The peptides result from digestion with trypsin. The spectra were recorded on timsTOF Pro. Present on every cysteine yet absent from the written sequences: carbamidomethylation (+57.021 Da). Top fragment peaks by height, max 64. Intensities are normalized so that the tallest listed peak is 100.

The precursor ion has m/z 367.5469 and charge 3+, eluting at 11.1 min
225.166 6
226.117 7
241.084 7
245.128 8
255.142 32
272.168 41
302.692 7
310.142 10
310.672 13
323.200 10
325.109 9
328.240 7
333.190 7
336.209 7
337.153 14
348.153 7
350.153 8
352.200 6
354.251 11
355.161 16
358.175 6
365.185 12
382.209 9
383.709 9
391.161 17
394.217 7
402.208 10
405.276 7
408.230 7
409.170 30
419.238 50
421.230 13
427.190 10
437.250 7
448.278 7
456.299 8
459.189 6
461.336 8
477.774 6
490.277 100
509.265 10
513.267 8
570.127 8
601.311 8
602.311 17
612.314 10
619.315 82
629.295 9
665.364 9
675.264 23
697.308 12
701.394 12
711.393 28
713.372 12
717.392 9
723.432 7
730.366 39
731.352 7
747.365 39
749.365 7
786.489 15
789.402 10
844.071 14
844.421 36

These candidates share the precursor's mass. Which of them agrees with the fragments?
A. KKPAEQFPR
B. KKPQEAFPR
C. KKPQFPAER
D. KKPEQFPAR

The answer is KKPQEAFPR, option B. Count the b and y ions that match: 5 for A, 7 for B, 4 for C and 4 for D.

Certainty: 99%
Peak identities:
* 226.117 = int(PQ)
* 245.128 = int(FP)
* 255.142 = y2-NH3
* 272.168 = y2
* 333.190 = b6-NH3²⁺
* 348.153 = int(EAF)
* 354.251 = b3
* 355.161 = int(PQE)
* 365.185 = y6-H2O²⁺
* 402.208 = y3-NH3
* 419.238 = y3
* 490.277 = y4
* 601.311 = y5-H2O
* 619.315 = y5
* 665.364 = b6-NH3
* 730.366 = y6-NH3
* 747.365 = y6
* 844.421 = y7